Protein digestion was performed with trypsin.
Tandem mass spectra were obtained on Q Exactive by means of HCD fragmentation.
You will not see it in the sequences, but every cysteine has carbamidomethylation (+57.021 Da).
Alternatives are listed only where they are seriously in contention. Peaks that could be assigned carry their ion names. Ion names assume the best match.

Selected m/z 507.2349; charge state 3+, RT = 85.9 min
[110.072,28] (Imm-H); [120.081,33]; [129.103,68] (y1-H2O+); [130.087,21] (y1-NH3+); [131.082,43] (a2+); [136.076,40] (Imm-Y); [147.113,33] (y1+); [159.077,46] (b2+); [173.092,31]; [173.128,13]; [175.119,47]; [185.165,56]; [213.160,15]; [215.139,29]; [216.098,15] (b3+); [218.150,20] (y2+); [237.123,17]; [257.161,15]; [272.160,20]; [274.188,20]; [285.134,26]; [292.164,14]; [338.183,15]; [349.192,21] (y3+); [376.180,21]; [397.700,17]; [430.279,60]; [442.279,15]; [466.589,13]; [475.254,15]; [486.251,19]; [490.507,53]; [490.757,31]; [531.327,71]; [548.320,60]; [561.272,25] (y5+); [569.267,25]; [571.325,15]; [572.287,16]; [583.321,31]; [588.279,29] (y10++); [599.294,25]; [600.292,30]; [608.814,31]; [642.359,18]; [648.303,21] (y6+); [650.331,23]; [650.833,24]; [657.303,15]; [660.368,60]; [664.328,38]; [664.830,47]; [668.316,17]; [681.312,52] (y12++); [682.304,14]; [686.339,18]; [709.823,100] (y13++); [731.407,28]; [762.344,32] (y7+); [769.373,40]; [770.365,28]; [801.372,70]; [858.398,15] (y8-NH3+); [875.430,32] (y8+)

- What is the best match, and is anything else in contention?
  #1 TGGEYHLNSPDMAK [99%]

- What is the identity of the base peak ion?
  That peak, m/z 709.823, is y13++: the last 13 residues (GGEYHLNSPDMAK), charge 2+.

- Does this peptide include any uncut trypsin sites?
  Missed sites: 0.

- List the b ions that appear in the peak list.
  b2 and b3.